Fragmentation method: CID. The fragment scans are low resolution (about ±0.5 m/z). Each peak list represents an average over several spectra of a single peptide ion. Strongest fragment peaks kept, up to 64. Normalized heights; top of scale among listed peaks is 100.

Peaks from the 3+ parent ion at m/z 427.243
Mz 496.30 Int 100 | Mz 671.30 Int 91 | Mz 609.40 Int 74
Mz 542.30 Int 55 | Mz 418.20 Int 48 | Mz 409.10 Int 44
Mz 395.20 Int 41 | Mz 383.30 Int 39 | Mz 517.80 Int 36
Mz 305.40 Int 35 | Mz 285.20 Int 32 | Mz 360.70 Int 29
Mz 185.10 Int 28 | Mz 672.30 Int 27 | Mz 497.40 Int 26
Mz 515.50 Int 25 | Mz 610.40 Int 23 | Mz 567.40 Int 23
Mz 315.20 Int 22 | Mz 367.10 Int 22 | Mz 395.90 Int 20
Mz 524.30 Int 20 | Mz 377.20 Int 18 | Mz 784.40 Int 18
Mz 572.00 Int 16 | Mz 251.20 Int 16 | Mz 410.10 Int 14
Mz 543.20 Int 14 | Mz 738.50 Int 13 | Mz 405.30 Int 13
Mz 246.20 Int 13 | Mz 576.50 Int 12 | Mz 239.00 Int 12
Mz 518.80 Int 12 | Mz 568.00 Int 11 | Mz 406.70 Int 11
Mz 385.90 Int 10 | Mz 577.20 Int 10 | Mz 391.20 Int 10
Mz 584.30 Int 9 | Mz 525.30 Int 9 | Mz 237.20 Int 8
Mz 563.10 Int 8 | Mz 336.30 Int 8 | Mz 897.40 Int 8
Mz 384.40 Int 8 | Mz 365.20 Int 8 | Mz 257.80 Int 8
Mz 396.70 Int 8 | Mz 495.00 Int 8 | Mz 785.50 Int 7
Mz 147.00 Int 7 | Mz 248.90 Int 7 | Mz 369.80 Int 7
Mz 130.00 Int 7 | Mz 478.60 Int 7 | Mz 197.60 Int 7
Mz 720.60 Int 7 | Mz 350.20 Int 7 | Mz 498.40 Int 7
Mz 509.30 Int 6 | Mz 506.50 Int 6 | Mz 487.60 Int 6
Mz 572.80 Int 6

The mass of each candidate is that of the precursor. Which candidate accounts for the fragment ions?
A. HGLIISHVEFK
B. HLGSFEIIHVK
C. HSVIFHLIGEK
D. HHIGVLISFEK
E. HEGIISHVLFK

Choice B (HLGSFEIIHVK).

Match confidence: 0.99
Peak assignments: 496.30 -> y4, 671.30 -> b6, 609.40 -> y5, 542.30 -> b5, 395.20 -> b4, 383.30 -> y3, 517.80 -> b9++, 305.40 -> y5++, 360.70 -> y6-H2O++, 672.30 -> b6 isotope, 497.40 -> y4 isotope, 515.50 -> y9++, 610.40 -> y5 isotope, 567.40 -> b10++, 524.30 -> b5-H2O, 377.20 -> b4-H2O, 784.40 -> b7, 572.00 -> y10++, 251.20 -> b2, 543.20 -> b5 isotope, 738.50 -> y6, 246.20 -> y2, 525.30 -> b5-H2O isotope, 336.30 -> b6++, 897.40 -> b8, 384.40 -> y3 isotope, 365.20 -> y3-H2O, 785.50 -> b7 isotope, 147.00 -> y1, 248.90 -> y4++, 369.80 -> y6++, 130.00 -> y1-NH3